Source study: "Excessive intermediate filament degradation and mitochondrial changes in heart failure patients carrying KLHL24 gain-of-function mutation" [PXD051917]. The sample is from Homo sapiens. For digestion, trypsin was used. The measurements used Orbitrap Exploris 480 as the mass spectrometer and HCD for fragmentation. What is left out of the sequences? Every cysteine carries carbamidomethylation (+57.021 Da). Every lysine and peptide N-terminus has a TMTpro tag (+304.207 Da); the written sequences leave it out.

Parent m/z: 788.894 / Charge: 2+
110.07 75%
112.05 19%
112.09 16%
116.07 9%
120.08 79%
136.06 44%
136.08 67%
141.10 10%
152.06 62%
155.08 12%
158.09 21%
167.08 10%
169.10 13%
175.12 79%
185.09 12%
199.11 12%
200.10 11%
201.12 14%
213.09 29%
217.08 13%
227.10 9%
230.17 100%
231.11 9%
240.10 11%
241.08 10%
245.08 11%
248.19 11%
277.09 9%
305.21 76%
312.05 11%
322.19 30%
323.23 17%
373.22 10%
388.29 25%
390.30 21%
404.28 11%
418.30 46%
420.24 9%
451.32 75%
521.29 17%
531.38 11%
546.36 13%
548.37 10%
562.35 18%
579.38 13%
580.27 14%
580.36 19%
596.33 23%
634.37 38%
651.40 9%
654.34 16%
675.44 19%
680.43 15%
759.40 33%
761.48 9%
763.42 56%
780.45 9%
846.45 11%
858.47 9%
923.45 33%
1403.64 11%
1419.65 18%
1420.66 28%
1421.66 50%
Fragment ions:
ion	m/z
y1 +R	175.12
y2 +F	322.19
y4 +EE	580.27
y7 +LTE	923.45
b3 +FSD	654.34
y1-NH3	158.09
immonium R-NH3	112.09
immonium F	120.08
whole tag	305.21
Peptide matches:
#1 FSDLTEEEFR, 90%
Intensity explained: 23%; Backbone bonds with an ion: 4 of 9; From protein: Cathepsin F (CTSF, Q9UBX1); Position in protein: 236-245; Organism: Homo sapiens; Order taken from the database: F1-D3, L4-E6